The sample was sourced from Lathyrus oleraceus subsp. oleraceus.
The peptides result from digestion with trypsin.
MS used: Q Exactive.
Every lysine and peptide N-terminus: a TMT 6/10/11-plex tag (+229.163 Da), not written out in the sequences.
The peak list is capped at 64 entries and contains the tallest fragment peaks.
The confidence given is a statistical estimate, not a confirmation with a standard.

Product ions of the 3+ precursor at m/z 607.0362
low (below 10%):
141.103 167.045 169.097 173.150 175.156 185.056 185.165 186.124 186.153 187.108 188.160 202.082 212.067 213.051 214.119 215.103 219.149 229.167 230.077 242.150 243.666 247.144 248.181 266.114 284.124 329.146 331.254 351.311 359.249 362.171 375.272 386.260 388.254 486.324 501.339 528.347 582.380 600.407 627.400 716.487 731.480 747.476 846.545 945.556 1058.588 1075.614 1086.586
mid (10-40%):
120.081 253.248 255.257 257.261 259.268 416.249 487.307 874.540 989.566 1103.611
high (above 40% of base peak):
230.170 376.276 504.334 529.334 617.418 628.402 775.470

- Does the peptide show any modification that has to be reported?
  No reportable modification.

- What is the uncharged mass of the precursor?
  Take the m/z, subtract 1.00728, multiply what remains by 3, and you get 1818.087 Da.

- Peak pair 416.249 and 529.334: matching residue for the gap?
  gap=113.085; residue=leucine or isoleucine (L/I); residue mass=113.084

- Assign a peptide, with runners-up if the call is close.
  1. WLVFVDNVIQK | 0.99

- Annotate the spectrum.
  628.402 b3, 504.334 y2, 529.334 b2, 775.470 b4, 376.276 y1, 617.418 y3, 230.170 intact tag, 416.249 b1, 989.566 b6, 120.081 Imm-F, 487.307 y2-17, 1103.611 b7, 874.540 b5, 747.476 a4, 501.339 a2, 219.149 internal VF-28, 388.254 a1, 600.407 a3, 230.077 internal DN, 486.324 y2-18, 247.144 internal VF, 362.171 internal FVD, 329.146 internal VDN, 215.103 internal VD, 716.487 y4, 186.124 internal NV-28, 1075.614 a7, 846.545 a5, 1086.586 b7-17, 214.119 internal NV, 202.082 internal DN-28, 187.108 internal VD-28, 945.556 y6, 359.249 y1-17, 242.150 internal IQ

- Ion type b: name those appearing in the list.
  b1, b2, b3, b4, b5, b6 and b7.